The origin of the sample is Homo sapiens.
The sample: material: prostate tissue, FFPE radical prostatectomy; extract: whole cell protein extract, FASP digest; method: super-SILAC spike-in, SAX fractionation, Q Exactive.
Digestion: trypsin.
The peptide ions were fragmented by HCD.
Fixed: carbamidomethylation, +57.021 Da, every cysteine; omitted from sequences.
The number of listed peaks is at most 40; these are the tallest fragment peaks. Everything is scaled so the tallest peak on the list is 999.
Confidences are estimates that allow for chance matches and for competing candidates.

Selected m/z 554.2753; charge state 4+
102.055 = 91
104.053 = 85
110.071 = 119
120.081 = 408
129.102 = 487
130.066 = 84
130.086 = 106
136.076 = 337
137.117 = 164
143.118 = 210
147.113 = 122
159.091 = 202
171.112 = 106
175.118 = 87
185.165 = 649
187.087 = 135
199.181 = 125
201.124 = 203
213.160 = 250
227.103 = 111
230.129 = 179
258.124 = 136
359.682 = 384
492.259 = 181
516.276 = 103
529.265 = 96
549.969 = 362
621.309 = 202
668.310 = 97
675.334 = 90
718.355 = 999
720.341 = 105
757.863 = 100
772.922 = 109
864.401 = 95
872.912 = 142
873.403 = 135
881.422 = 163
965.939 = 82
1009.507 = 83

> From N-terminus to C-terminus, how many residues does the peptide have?
18 residues in total.

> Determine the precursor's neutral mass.
Mass (neutral) 2213.072 Da, computed as (m/z − 1.00728) × 4.

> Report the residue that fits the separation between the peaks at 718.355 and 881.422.
That is a gap of 163.067, so it matches tyrosine (Y) (residue mass 163.063).

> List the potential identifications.
IVAWTEKMMDKYPEMVSR [0.99]

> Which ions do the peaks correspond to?
175.118	y(1)
492.259	y(4)
621.309	y(5)
718.355	y(6)
359.682	y(6)(2+)
881.422	y(7)
1009.507	y(8)
757.863	y(12)(2+)
872.912	y(14)(2+)
965.939	y(15)(2+)
213.160	b(2)
864.401	y(7)-NH3
185.165	a(2)
143.118	int(VA-CO)
171.112	int(VA)
227.103	int(PE)
230.129	int(AW-CO)
258.124	int(AW)
102.055	imm(E)
104.053	imm(M)
136.076	imm(Y)
159.091	imm(W)

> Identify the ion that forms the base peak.
For m/z 718.355, the assignment is y(6): the last 6 residues (PEMVSR), charge 1+.

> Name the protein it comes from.
Mast cell carboxypeptidase A (CPA3, P15088), residues 125 to 142.

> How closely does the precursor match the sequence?
m/z calculated: 554.2744. Resulting error: +1.7 ppm.

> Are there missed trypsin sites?
2, after K7 and K11.